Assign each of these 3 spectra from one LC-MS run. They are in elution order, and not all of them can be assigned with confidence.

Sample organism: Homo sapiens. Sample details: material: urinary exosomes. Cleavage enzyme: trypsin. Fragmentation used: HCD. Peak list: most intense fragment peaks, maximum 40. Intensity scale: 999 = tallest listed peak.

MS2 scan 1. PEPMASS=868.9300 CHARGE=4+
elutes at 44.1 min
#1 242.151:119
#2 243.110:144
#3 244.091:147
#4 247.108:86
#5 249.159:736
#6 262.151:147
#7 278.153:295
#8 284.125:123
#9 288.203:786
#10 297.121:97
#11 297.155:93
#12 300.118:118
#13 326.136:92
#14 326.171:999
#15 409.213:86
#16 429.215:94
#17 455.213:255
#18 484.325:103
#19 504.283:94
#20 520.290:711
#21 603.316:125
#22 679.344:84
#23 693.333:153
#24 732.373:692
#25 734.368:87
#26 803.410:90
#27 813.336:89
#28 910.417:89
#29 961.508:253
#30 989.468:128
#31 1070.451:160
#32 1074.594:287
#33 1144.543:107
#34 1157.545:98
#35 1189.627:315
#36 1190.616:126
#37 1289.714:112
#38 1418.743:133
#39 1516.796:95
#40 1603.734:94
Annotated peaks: 288.203 y2 +IR, 520.290 y4 +MT, 732.373 y6 +PD, 961.508 y8 +TK, 1074.594 y9 +I, 1189.627 y10 +D, 1516.796 y13 +VEV, 1190.616 y21-17^2+, 249.159 a2, 242.151 int. QI, 243.110 int. NQ, 326.171 int. PEV, 455.213 int. PEVE
ID: YLPEVMGDGLANQINNPEVEVDITKPDMTIR as its M+1 isotope, 0.20; YLPEVMGDGLAN(deam)QINNPEVEVDITKPDMTIR, 0.10; YLPEVMGDGLANQIN(deam)NPEVEVDITKPDMTIR, 0.10; YLPEVMGDGLANQINN(deam)PEVEVDITKPDMTIR, 0.10
Observed mass: 3471.691 Da (M+1 peak)

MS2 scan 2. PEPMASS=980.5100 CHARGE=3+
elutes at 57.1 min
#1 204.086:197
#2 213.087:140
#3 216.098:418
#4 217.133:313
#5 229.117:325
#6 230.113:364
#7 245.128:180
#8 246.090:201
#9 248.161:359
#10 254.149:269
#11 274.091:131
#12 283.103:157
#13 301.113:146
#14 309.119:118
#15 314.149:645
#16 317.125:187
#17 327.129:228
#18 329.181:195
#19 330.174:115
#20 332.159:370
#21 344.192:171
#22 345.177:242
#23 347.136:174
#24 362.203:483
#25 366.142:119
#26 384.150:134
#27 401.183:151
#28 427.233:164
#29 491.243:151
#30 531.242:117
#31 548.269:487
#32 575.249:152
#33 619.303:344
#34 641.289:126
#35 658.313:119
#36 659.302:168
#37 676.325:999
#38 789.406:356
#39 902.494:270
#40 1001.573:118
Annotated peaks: 248.161 y2 +TK, 362.203 y3 +N, 491.243 y4 +E, 548.269 y5 +G, 619.303 y6 +A, 676.325 y7 +G, 789.406 y8 +L, 902.494 y9 +L, 1001.573 y10 +V, 229.117 b2 +VE, 575.249 b5 +TNM, 344.192 y3-18, 345.177 y3-17, 531.242 y5-17, 658.313 y7-18, 659.302 y7-17, 216.098 int. TN, 217.133 int. PF-28, 230.113 int. TQ, 245.128 int. PF, 246.090 int. NM, 283.103 int. GEN-18, 301.113 int. GEN, 314.149 int. FSP-18, 317.125 int. NMA, 329.181 int. TQV, 332.159 int. FSP, 347.136 int. TNM
ID: VETNMAFSPFSIASLLTQVLLGAGENTK as its M+1 isotope, 0.90
Matched intensity: 81%
Observed mass: 2938.508 Da (M+1 peak)

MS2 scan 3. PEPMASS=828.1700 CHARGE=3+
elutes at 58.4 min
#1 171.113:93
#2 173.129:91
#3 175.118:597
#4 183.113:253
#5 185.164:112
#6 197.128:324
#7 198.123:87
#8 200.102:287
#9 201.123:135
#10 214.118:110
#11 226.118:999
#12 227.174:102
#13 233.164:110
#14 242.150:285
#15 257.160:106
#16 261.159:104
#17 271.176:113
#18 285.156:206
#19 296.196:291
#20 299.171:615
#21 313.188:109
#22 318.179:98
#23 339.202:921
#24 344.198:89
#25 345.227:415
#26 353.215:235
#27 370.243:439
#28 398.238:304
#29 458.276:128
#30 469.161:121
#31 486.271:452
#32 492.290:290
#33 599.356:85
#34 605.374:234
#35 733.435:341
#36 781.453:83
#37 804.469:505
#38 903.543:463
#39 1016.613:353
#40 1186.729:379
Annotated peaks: 175.118 y1 +R, 345.227 y3 +GL, 492.290 y4 +F, 605.374 y5 +I, 733.435 y6 +Q, 804.469 y7 +A, 903.543 y8 +V, 1016.613 y9 +L, 1186.729 y11 +GI, 242.150 b3 +GAL, 299.171 b4 +G, 398.238 b5 +V, 271.176 y2-17, 370.243 a5, 171.113 int. LG, 173.129 int. TV-28, 183.113 int. TV-18, 197.128 int. VP, 198.123 int. PQ-28, 200.102 int. AQ, 201.123 int. TV, 226.118 int. PQ, 227.174 int. IL, 233.164 int. LF-28, 261.159 int. LF, 296.196 int. VVP, 313.188 int. AQI, 318.179 int. IFG, 339.202 int. PQL, 353.215 int. GVVP, 486.271 int. PQLF, 599.356 int. PQLFI
ID: GALGVVPQLFITVGILVAQIFGLR as its M+1 isotope, 0.90
Matched intensity: 91%
Observed mass: 2481.488 Da (M+1 peak)